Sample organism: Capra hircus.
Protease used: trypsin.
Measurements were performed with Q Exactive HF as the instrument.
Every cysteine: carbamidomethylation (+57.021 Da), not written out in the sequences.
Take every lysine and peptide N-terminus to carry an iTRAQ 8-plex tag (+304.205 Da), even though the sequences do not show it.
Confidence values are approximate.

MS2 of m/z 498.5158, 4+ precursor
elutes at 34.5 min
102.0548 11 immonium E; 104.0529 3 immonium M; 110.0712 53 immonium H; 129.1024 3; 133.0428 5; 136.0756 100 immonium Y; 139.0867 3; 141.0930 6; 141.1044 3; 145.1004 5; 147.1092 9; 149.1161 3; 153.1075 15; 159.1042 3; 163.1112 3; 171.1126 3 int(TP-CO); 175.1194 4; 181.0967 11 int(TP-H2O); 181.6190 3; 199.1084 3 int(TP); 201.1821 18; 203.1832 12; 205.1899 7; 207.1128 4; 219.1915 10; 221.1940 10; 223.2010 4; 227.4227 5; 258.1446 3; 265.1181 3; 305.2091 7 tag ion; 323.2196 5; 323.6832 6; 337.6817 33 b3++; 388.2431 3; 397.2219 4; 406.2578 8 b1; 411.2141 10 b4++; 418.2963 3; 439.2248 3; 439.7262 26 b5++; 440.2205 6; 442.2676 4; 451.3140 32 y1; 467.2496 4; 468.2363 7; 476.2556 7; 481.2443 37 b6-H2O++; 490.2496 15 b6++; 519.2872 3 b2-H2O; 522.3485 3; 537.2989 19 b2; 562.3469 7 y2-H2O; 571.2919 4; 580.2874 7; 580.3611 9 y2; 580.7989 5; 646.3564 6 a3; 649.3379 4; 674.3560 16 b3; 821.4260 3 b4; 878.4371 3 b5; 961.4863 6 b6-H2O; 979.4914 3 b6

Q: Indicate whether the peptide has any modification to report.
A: No modifications to list.

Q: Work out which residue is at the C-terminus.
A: That is lysine (K).

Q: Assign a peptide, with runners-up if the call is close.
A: TMHFGTPTAYEK
Chance of being right: 0.99
Next best: n/a

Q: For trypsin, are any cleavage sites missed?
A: None were missed.

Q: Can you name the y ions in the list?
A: y1 and y2.